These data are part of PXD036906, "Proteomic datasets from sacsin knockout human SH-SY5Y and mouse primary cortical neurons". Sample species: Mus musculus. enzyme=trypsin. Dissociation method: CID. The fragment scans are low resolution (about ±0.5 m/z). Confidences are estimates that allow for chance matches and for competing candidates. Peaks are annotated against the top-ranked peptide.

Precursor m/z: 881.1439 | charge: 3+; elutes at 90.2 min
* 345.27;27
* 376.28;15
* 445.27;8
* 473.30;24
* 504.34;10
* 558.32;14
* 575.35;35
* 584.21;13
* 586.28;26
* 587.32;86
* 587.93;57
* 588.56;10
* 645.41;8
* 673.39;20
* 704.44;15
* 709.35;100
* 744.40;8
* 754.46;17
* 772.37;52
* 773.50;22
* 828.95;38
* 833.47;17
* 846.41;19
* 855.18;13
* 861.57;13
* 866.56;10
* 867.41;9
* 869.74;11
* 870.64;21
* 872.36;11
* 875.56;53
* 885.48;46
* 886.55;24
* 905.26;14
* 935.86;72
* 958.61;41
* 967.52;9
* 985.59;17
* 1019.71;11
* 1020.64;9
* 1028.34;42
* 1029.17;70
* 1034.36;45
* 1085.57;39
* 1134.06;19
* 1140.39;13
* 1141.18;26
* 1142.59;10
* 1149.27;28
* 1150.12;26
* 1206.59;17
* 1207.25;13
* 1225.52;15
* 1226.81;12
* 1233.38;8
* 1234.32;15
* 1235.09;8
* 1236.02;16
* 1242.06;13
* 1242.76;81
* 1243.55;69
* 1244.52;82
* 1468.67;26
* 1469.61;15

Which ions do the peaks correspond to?
345.27 b1; 376.28 y1; 445.27 a2; 473.30 b2; 504.34 y2; 558.32 a3 or y3-NH3; 575.35 y3; 586.28 b3; 587.32 y8²⁺; 673.39 b4; 704.44 y4; 709.35 y10²⁺; 744.40 a5; 754.46 b5-H2O; 772.37 b5; 833.47 y5; 885.48 b6; 886.55 b6 iso1; 905.26 b14²⁺; 935.86 y14²⁺; 1028.34 y16²⁺; 1034.36 b16²⁺; 1085.57 y17²⁺; 1134.06 b18²⁺; 1149.27 y18²⁺; 1225.52 b9; 1468.67 b11; 1469.61 b11 iso1

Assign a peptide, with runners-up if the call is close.
[TMT6plex]-DQISVLPNEQDLAREEAQK[TMT6plex], probability 99%

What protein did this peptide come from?
C-Jun-amino-terminal kinase-interacting protein 4 (Spag9, Q58A65), residues 946 to 964.

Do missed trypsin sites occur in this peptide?
Yes: after R14 (1 in all).

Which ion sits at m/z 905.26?
The peak at m/z 905.26 comes from b14²⁺, that is, the first 14 residues (DQISVLPNEQDLAR), charge 2+.

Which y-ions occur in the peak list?
y1, y2, y3, y4, y5, y8, y10, y14, y16, y17 and y18.